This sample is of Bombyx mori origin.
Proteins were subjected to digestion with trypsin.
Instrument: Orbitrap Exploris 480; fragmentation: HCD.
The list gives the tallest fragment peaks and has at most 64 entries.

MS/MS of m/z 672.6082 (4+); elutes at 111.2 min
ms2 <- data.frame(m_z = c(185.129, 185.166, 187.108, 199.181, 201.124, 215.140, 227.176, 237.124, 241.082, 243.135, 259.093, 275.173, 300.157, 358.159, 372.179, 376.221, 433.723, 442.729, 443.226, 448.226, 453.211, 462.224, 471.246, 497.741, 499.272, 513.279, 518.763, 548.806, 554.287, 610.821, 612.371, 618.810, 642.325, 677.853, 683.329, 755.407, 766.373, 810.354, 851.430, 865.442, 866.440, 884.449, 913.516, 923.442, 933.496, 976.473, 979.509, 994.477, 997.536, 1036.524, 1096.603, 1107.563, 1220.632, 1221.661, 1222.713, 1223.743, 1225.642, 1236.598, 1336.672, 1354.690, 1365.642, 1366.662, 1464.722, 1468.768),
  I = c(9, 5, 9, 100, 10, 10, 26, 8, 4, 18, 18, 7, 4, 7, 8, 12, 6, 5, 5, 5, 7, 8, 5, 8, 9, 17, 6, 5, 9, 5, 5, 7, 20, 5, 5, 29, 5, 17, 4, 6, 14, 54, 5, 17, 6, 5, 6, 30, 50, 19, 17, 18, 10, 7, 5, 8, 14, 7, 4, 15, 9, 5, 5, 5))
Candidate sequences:
  LIEVSHWGNIAIEEVIEIEHTGAK	95%
Modifications: none | Chemical formula: C121H191N31O38 | Theoretical neutral mass: 2686.3966 Da | Precursor error: +2.6 ppm | Matched intensity: 69% | Backbone bonds with an ion: 13 of 23 | Protein: Dolichyl-diphosphooligosaccharide--protein glycosyltransferase subunit 1 (A0A8R1WP08) | Position in protein: 231-254 | Taxon: Bombyx mori | Measured neutral mass: 2686.404 Da
Explained peaks:
* 199.181 = a2
* 884.449 = y8
* 997.536 = y9
* 755.407 = y7
* 227.176 = b2
* 642.325 = y6
* 1036.524 = b9
* 259.093 = int(EE)
* 243.135 = int(IE)
* 513.279 = y5
* 1096.603 = y10
* 1354.690 = y12
* 866.440 = y8-H2O
* 1225.642 = y11
* 376.221 = y4
* 215.140 = int(IE-CO)
* 201.124 = y2-NH3
* 185.129 = int(IA)
* 187.108 = int(VS)
* 499.272 = y9^2
* 372.179 = int(IEE)
* 453.211 = int(EVSH)
* 358.159 = int(EEV)
* 275.173 = y3
* 518.763 = b9^2
* 433.723 = y8-H2O^2
* 443.226 = y8^2 iso1
* 610.821 = b11^2
* 471.246 = int(IEEV)
* 677.853 = y12^2
* 548.806 = y10^2
* 442.729 = y8^2
* 241.082 = int(EE-H2O)
* 1336.672 = y12-H2O